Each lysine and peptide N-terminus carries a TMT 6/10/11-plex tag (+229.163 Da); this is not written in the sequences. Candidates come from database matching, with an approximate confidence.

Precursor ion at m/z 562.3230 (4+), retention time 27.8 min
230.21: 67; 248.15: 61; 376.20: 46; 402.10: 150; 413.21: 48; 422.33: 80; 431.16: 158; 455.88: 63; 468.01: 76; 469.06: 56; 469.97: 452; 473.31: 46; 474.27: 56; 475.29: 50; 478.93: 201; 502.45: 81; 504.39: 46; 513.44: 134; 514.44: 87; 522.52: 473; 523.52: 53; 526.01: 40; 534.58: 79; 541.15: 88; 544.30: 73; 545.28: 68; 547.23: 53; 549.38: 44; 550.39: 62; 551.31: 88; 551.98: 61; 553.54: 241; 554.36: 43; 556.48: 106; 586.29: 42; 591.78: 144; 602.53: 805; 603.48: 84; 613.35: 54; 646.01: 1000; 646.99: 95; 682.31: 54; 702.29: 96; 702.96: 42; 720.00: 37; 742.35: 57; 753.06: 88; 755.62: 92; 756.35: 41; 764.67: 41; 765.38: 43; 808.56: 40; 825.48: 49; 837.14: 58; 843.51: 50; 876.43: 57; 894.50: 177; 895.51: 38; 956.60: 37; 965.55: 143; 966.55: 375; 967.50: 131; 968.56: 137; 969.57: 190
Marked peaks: 376.20 is y1, 473.31 is y2, 602.53 is y9 2+, 402.10 is y9 3+, 646.01 is y10 2+, 431.16 is y10 3+, 702.29 is y11 2+, 753.06 is y12 2+, 502.45 is y12 3+, 613.35 is b4, 742.35 is b5, 843.51 is b6, 956.60 is b7, 478.93 is b7 2+, 522.52 is b8 2+, 825.48 is b6-H2O, 513.44 is b8-H2O 2+
Plausible peptides: {"GVQVETISPGDGRTFPK": "99%"}
Monoisotopic mass: 2245.2472 Da; Precursor error: +7.0 ppm; Cleavages seen: 7 of 16; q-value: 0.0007; From protein: Peptidyl-prolyl cis-trans isomerase FKBP1A (FKBP1A, P62942); Precursor neutral mass: 2245.263 Da

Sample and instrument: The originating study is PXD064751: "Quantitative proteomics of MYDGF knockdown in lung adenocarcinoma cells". The analysed material came from Homo sapiens. Protein in TEABC, TCEP reduction, MMTS alkylation, trypsin digestion, TMT 6-plex labelling and pooling; SCX fractionation then nano reversed-phase C18 LC-MS/MS on an Orbitrap Fusion Lumos. The proteins were cleaved with trypsin. Spectra were acquired by CID fragmentation; the instrument was Orbitrap Fusion Lumos. Expect fragment mass errors of up to 0.5 m/z.